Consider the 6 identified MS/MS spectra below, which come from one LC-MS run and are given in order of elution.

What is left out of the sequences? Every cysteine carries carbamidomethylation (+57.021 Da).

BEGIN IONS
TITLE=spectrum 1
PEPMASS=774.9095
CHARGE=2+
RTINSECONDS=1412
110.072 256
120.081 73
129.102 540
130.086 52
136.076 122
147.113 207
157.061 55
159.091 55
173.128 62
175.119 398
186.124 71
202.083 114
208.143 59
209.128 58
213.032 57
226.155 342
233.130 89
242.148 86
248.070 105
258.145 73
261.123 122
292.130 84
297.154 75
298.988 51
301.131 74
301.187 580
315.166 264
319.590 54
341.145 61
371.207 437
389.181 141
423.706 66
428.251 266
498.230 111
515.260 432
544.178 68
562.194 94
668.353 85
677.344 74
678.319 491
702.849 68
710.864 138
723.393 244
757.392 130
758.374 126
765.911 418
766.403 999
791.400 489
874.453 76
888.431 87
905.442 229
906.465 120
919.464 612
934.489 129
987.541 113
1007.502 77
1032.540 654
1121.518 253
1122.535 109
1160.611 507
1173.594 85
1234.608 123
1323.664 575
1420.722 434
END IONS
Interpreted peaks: 175.119 (y1), 515.260 (y4), 678.319 (y5), 791.400 (y6), 919.464 (y7), 1032.540 (y8), 1160.611 (y9), 1323.664 (y10), 1420.722 (y11), 710.864 (y11^2+), 226.155 (b2), 498.230 (y4-17), 208.143 (b2-18), 209.128 (b2-17), 371.207 (b3-18), 765.911 (prec-18^2+), 766.403 (prec-17^2+), 233.130 (int(PY-28)), 242.148 (int(QL)), 261.123 (int(PY)), 292.130 (int(YQ)), 341.145 (int(PNE)), 389.181 (int(PYQ)), 136.076 (immonium Y)
Best candidate: KPYQLQIYPNER
Est. probability: 99%
Species: Homo sapiens
Likely also present: NSLLNGSWGSEEKK (2+, m/z 774.88): 147.113 (y1), 202.083 (b2), 315.166 (b3), 428.251 (b4), 677.344 (y6), 1121.518 (y10), 1234.608 (y11)

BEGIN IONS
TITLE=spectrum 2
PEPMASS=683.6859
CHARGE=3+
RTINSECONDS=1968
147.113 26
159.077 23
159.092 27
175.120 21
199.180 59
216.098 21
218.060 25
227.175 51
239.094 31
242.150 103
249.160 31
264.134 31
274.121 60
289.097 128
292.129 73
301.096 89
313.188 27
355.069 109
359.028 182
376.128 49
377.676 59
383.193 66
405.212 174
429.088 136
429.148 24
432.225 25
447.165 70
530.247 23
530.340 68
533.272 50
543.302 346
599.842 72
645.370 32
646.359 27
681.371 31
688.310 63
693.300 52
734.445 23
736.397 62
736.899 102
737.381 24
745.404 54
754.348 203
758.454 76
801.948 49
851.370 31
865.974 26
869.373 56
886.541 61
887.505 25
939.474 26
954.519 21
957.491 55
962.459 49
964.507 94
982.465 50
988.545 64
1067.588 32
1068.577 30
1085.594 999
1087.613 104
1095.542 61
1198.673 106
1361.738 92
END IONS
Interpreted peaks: 147.113 (y1), 530.340 (y4), 645.370 (y5), 758.454 (y6), 887.505 (y7), 988.545 (y8), 1085.594 (y9), 543.302 (y9^2+), 1198.673 (y10), 599.842 (y10^2+), 1361.738 (y11), 681.371 (y11^2+), 745.404 (y12^2+), 801.948 (y13^2+), 865.974 (y15^2+), 159.077 (b2), 376.128 (b4), 447.165 (b5), 688.310 (b7), 851.370 (b8), 1067.588 (y9-18), 1068.577 (y9-17), 736.397 (y12-18^2+), 736.899 (y12-17^2+), 301.096 (b3-18), 429.148 (b5-18), 218.060 (int(CG)), 242.150 (int(IQ)), 264.134 (int(QY-28)), 289.097 (int(CGA)), 292.129 (int(QY)), 313.188 (int(AIQ)), 405.212 (int(IQY))
Best candidate: ASCGAIQYIPTELDQVRK
Est. probability: 99%
Species: Homo sapiens

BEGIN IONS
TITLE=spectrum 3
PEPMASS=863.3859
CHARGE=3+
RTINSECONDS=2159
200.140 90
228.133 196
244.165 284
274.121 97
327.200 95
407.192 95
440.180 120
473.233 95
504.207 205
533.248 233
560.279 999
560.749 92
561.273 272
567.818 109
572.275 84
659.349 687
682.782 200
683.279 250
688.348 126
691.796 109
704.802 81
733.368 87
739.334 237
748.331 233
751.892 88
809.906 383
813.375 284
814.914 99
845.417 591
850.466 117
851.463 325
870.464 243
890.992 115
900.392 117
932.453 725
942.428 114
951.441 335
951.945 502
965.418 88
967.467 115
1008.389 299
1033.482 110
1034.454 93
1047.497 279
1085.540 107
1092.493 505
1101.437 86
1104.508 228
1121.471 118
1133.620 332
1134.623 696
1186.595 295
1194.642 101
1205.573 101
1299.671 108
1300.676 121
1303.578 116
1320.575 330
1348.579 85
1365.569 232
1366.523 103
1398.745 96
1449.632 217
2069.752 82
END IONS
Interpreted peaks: 560.279 (y5), 659.349 (y6), 845.417 (y7), 932.453 (y8), 1092.493 (y9), 1205.573 (y10), 1320.575 (y11), 1449.632 (y12), 691.796 (b11^2+), 748.331 (b12^2+), 1303.578 (y11-17), 440.180 (b7-18^2+), 1008.389 (b8-17), 504.207 (b8-18^2+), 1121.471 (b9-17), 560.749 (b9-18^2+), 1365.569 (b11-17), 682.782 (b11-18^2+), 683.279 (b11-17^2+), 739.334 (b12-18^2+), 1034.454 (b17-17^2+), 274.121 (int(LC))
Best candidate: QQNTCHQQLEDLCSWVGQAER as its M+1 isotope
Est. probability: 90%
Species: Homo sapiens

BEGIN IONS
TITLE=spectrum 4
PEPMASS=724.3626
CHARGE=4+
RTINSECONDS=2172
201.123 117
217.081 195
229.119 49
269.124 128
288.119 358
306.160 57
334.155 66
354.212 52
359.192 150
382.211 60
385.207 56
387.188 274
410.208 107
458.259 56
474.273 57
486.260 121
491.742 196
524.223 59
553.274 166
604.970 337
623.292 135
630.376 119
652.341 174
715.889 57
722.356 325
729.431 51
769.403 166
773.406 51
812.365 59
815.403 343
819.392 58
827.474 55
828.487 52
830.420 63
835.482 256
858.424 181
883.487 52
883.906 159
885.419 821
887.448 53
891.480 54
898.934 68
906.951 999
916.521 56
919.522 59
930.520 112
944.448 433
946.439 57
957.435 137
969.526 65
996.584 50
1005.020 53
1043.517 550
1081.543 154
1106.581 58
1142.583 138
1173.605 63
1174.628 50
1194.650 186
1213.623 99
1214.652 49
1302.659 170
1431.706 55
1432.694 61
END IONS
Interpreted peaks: 474.273 (y4), 630.376 (y5), 729.431 (y6), 458.259 (y7^2+), 1173.605 (y9), 1302.659 (y10), 1431.706 (y11), 858.424 (y14^2+), 906.951 (y15^2+), 604.970 (y15^3+), 1005.020 (y17^2+), 524.223 (b5), 623.292 (b6), 722.356 (b7), 885.419 (b8), 491.742 (b9^2+), 1081.543 (b10), 269.124 (int(PGN)), 382.211 (int(PGNL))
Best candidate: NNASHVVYPVPGNLEEEEWVRPVMK as its M+1 isotope
Est. probability: 90%
Species: Homo sapiens

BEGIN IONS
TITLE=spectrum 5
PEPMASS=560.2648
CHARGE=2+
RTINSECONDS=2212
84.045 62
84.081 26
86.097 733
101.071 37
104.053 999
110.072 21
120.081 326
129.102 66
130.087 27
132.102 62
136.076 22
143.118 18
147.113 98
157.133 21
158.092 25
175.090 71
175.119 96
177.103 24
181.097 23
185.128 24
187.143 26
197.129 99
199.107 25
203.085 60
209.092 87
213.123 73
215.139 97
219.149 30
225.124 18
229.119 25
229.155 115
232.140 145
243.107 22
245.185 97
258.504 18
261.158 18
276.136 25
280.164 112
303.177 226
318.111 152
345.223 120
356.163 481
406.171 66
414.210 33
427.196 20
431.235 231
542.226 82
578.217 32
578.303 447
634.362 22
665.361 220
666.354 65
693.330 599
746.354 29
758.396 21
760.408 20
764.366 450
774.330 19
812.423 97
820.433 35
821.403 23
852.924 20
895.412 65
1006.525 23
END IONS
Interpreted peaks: 175.119 (y1), 232.140 (y2), 303.177 (y3), 431.235 (y4), 578.303 (y5), 693.330 (y6), 764.366 (y7), 895.412 (y8), 225.124 (b2), 356.163 (b3), 427.196 (b4), 542.226 (b5), 158.092 (y1-17), 414.210 (y4-17), 746.354 (y7-18), 84.045 (a1), 197.129 (a2), 175.090 (int(MA-28)), 203.085 (int(MA)), 276.136 (int(FQ)), 318.111 (int(MAD)), 86.097 (immonium L/I), 101.071 (immonium Q), 104.053 (immonium M), 120.081 (immonium F)
Best candidate: [Gln->pyro-Glu]-QLMADFQAGR
Est. probability: 99%
Species: Homo sapiens

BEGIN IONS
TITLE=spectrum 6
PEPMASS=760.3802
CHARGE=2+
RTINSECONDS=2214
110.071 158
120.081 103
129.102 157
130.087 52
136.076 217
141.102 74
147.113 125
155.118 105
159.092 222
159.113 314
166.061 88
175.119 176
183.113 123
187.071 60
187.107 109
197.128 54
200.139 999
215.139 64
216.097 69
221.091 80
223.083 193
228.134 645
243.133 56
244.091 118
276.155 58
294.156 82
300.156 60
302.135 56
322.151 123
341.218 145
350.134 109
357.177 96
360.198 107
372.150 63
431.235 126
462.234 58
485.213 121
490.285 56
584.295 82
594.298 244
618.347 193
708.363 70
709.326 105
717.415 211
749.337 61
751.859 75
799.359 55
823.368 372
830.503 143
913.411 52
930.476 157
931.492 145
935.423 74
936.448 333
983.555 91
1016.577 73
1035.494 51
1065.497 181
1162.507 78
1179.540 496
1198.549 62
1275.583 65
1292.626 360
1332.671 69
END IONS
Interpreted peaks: 175.119 (y1), 360.198 (y3), 431.235 (y4), 594.298 (y5), 709.326 (y6), 823.368 (y7), 936.448 (y8), 1065.497 (y9), 1179.540 (y10), 1292.626 (y11), 228.134 (b2), 341.218 (b3), 1162.507 (y10-17), 1275.583 (y11-17), 200.139 (a2), 751.859 (prec-17^2+), 215.139 (int(EL-28)), 216.097 (int(NE-28)), 243.133 (int(EL)), 244.091 (int(NE)), 350.134 (int(DYA)), 357.177 (int(LNE)), 136.076 (immonium Y)
Best candidate: NILNELNDYAGQR
Est. probability: 99%
Species: Homo sapiens

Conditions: This sample is of Homo sapiens origin. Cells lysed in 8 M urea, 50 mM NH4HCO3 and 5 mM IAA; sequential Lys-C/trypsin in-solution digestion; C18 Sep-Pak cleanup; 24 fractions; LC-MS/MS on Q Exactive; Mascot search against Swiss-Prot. The sample: run type: fraction series; strain: MHCC97H; material: cells; health: hepatocellular carcinoma; method: Q Exactive, data-dependent LC-MS/MS; fraction: fraction 6. Fragmentation = HCD.